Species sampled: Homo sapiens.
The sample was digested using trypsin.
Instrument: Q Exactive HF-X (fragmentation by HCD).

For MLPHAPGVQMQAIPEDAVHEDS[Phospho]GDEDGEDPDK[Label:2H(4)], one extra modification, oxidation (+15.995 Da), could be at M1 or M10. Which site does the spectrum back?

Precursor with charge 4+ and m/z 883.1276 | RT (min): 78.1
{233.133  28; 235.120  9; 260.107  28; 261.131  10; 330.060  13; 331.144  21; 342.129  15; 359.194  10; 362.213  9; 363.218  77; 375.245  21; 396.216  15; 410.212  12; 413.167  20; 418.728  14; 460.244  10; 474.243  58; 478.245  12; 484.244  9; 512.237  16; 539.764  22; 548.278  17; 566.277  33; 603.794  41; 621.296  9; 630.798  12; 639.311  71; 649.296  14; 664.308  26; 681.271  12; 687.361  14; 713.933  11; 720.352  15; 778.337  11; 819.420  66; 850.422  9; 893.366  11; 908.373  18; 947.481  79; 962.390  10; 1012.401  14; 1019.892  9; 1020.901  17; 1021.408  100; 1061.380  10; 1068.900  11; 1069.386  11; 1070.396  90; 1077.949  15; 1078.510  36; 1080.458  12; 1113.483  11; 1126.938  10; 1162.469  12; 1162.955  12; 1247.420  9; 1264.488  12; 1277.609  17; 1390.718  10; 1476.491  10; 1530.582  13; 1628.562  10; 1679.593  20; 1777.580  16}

Modification site M1, peptide M[Oxidation]LPHAPGVQMQAIPEDAVHEDS[Phospho]GDEDGEDPDK[Label:2H(4)]. On the basis of b_9²⁺ at 474.243, b_8 at 819.420 and b_9 at 947.481, the site that fits is M1, not M10.

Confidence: 99%
Ion assignments: y_19-H3PO4²⁺ (1021.408), y_19²⁺ (1070.396), b_9 (947.481), y_3 (363.218), b_12²⁺ (639.311), b_8 (819.420), b_9²⁺ (474.243), b_11²⁺ (603.794), b_10 (1078.510), b_5 (566.277), a_2 (233.133), QM internal (260.107), y_6 (664.308), b_10²⁺ (539.764), MQA internal (331.144), PEDA internal (413.167), y_8 (908.373), b_12 (1277.609), PEDAV internal (512.237), PED internal (342.129), y_20-H3PO4²⁺ (1077.949), b_7 (720.352), PEDAVH internal (649.296), y_14-H3PO4 (1530.582), y_4 (478.245), y_12-H3PO4 (1264.488), y_21²⁺ (1162.469), b_12-NH3²⁺ (630.798), b_8²⁺ (410.212), y_19³⁺ (713.933), y_14 (1628.562), y_20²⁺ (1126.938), y_19-H2O²⁺ (1061.380), b_2 (261.131), y_11 (1247.420), PH internal (235.120)